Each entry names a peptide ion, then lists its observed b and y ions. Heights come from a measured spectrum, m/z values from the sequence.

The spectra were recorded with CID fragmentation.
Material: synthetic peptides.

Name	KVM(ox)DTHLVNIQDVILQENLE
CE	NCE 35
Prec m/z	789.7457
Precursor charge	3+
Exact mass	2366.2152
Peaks
(261.145, 0.06) (y2)
(296.144, 0.01) (b5^2+)
(364.673, 0.02) (b6^2+)
(375.187, 0.02) (y3)
(375.206, 0.02) (b3)
(421.215, 0.02) (b7^2+)
(470.750, 0.05) (b8^2+)
(490.233, 0.02) (b4)
(504.230, 0.12) (y4)
(527.771, 0.04) (b9^2+)
(584.313, 0.12) (b10^2+)
(591.281, 0.01) (b5)
(632.289, 0.18) (y5)
(648.342, 0.17) (b11^2+)
(705.856, 0.18) (b12^2+)
(728.340, 0.14) (b6)
(745.373, 0.46) (y6)
(755.390, 0.73) (b13^2+)
(811.932, 1.00) (b14^2+)
(841.424, 0.09) (b7)
(858.457, 0.20) (y7)
(868.474, 0.75) (b15^2+)
(888.978, 0.05) (y15^2+)
(932.503, 0.70) (b16^2+)
(940.492, 0.08) (b8)
(957.525, 0.03) (y8)
(997.015, 0.23) (y17^2+)
(997.025, 0.23) (b17^2+)
(1054.046, 0.98) (b18^2+)
(1070.533, 0.03) (y18^2+)
(1072.552, 0.07) (y9)
(1110.588, 0.39) (b19^2+)
(1120.067, 0.12) (y19^2+)
(1167.619, 0.02) (b10)
(1200.611, 0.02) (y10)
(1295.678, 0.01) (b11)
(1313.695, 0.01) (y11)
(1410.705, 0.01) (b12)
(1427.738, 0.02) (y12)

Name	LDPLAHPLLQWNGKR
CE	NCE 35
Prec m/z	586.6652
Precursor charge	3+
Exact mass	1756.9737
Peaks
(175.119, 0.01) (y1)
(229.118, 0.07) (b2)
(237.643, 0.01) (y4^2+)
(303.214, 0.01) (y2)
(324.179, 0.01) (b6^2+)
(326.171, 0.01) (b3)
(330.682, 0.01) (y5^2+)
(360.235, 0.01) (y3)
(372.706, 0.01) (b7^2+)
(394.712, 0.01) (y6^2+)
(429.248, 0.01) (b8^2+)
(439.255, 0.01) (b4)
(451.254, 0.01) (y7^2+)
(474.278, 0.02) (y4)
(507.796, 0.01) (y8^2+)
(510.292, 0.03) (b5)
(556.322, 0.04) (y9^2+)
(624.852, 0.11) (y10^2+)
(647.351, 0.01) (b6)
(660.358, 0.17) (y5)
(660.370, 0.17) (y11^2+)
(699.880, 0.01) (b12^2+)
(716.912, 0.05) (y12^2+)
(744.404, 0.01) (b7)
(765.439, 1.00) (y13^2+)
(788.416, 0.01) (y6)
(792.438, 0.01) (b14^2+)
(822.952, 0.06) (y14^2+)
(857.488, 0.01) (b8)
(901.500, 0.01) (y7)
(970.572, 0.01) (b9)
(1014.584, 0.01) (y8)
(1098.631, 0.01) (b10)
(1111.637, 0.01) (y9)
(1248.696, 0.01) (y10)

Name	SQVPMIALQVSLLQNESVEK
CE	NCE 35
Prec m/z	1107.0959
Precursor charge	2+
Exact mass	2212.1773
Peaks
(375.224, 0.03) (y3)
(412.219, 0.01) (b4)
(462.256, 0.09) (y4)
(543.260, 0.03) (b5)
(591.298, 0.05) (y5)
(623.338, 0.04) (y11^2+)
(656.344, 0.11) (b6)
(687.367, 0.02) (y12^2+)
(705.341, 0.19) (y6)
(727.381, 0.14) (b7)
(779.428, 0.05) (y14^2+)
(833.400, 0.31) (y7)
(835.970, 0.03) (y15^2+)
(840.465, 0.21) (b8)
(901.490, 0.05) (y16^2+)
(946.484, 0.51) (y8)
(950.016, 1.00) (y17^2+)
(968.523, 0.22) (b9)
(999.551, 0.26) (y18^2+)
(1059.568, 0.30) (y9)
(1063.580, 0.18) (y19^2+)
(1067.592, 0.59) (b10)
(1146.600, 0.83) (y10)
(1154.624, 0.12) (b11)
(1245.668, 0.40) (y11)
(1267.708, 0.15) (b12)
(1373.727, 0.36) (y12)
(1380.792, 0.19) (b13)
(1486.811, 0.24) (y13)
(1508.850, 0.09) (b14)
(1557.848, 0.41) (y14)
(1622.893, 0.03) (b15)
(1670.932, 0.10) (y15)
(1751.936, 0.07) (b16)
(1801.973, 0.02) (y16)
(1838.968, 0.01) (b17)
(1899.026, 0.16) (y17)
(1938.036, 0.04) (b18)
(1998.094, 0.01) (y18)

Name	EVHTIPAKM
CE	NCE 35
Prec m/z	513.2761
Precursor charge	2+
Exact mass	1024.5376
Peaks
(150.058, 0.04) (y1)
(223.625, 0.01) (y4^2+)
(229.118, 0.03) (b2)
(234.116, 0.01) (b4^2+)
(278.153, 0.14) (y2)
(339.184, 0.01) (b6^2+)
(349.190, 0.10) (y3)
(366.177, 0.17) (b3)
(374.703, 0.02) (b7^2+)
(399.221, 1.00) (y7^2+)
(438.751, 0.31) (b8^2+)
(446.243, 0.94) (y4)
(448.755, 0.40) (y8^2+)
(467.225, 0.10) (b4)
(559.327, 0.19) (y5)
(580.309, 0.37) (b5)
(660.375, 0.29) (y6)
(677.362, 0.18) (b6)
(748.399, 0.44) (b7)
(797.434, 0.13) (y7)
(876.494, 0.15) (b8)

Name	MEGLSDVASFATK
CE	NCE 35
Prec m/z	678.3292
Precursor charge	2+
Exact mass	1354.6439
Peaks
(248.160, 0.02) (y2)
(261.090, 0.19) (b2)
(318.112, 0.24) (b3)
(319.198, 0.07) (y3)
(362.205, 0.01) (y7^2+)
(431.196, 0.15) (b4)
(463.235, 0.01) (y9^2+)
(466.266, 0.10) (y4)
(518.228, 0.05) (b5)
(548.288, 0.02) (y11^2+)
(553.298, 0.23) (y5)
(612.809, 0.07) (y12^2+)
(624.335, 0.38) (y6)
(633.255, 0.08) (b6)
(723.404, 0.15) (y7)
(732.323, 0.10) (b7)
(803.360, 0.09) (b8)
(838.430, 0.29) (y8)
(890.392, 0.03) (b9)
(925.463, 1.00) (y9)
(1037.461, 0.03) (b10)
(1038.547, 0.08) (y10)
(1095.568, 0.65) (y11)
(1108.498, 0.03) (b11)
(1209.546, 0.02) (b12)
(1224.611, 0.05) (y12)

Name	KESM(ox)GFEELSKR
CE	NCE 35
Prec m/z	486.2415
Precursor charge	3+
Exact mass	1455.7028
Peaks
(152.111, 0.01) (y2^2+)
(173.092, 0.01) (b3^2+)
(175.119, 0.07) (y1)
(195.627, 0.02) (y3^2+)
(252.169, 0.12) (y4^2+)
(258.145, 0.03) (b2)
(275.121, 0.01) (b5^2+)
(303.214, 0.08) (y2)
(316.690, 0.24) (y5^2+)
(345.177, 0.01) (b3)
(348.655, 0.02) (b6^2+)
(381.211, 0.08) (y6^2+)
(390.246, 0.45) (y3)
(413.176, 0.01) (b7^2+)
(454.745, 0.05) (y7^2+)
(477.697, 0.21) (b8^2+)
(483.256, 0.01) (y8^2+)
(492.212, 0.01) (b4)
(503.330, 0.29) (y4)
(534.239, 0.01) (b9^2+)
(549.234, 0.11) (b5)
(556.774, 0.05) (y9^2+)
(577.755, 0.01) (b10^2+)
(600.290, 0.51) (y10^2+)
(632.373, 0.50) (y5)
(641.803, 0.01) (b11^2+)
(664.811, 1.00) (y11^2+)
(696.302, 0.10) (b6)
(761.415, 0.17) (y6)
(825.345, 0.13) (b7)
(908.484, 0.01) (y7)
(954.387, 0.11) (b8)
(965.505, 0.02) (y8)
(1067.471, 0.01) (b9)
(1112.541, 0.01) (y9)
(1154.503, 0.01) (b10)

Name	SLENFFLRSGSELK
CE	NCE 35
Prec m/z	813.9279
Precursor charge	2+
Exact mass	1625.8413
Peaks
(260.197, 0.17) (y2)
(330.166, 0.03) (b3)
(389.239, 0.03) (y3)
(444.209, 0.05) (b4)
(445.259, 0.01) (y8^2+)
(476.271, 0.05) (y4)
(504.269, 0.01) (b8^2+)
(518.793, 0.05) (y9^2+)
(533.293, 0.09) (y5)
(576.296, 0.01) (b10^2+)
(591.277, 0.18) (b5)
(592.327, 0.23) (y10^2+)
(620.325, 0.27) (y6)
(649.349, 0.92) (y11^2+)
(684.333, 0.09) (b12^2+)
(713.870, 0.59) (y12^2+)
(738.346, 0.07) (b6)
(770.412, 0.23) (y13^2+)
(776.426, 0.41) (y7)
(889.510, 0.29) (y8)
(1007.531, 0.43) (b8)
(1036.579, 0.50) (y9)
(1094.563, 0.13) (b9)
(1151.584, 0.21) (b10)
(1183.647, 0.22) (y10)
(1238.616, 0.10) (b11)
(1297.690, 0.17) (y11)
(1367.659, 1.00) (b12)
(1426.733, 0.06) (y12)
(1480.743, 0.55) (b13)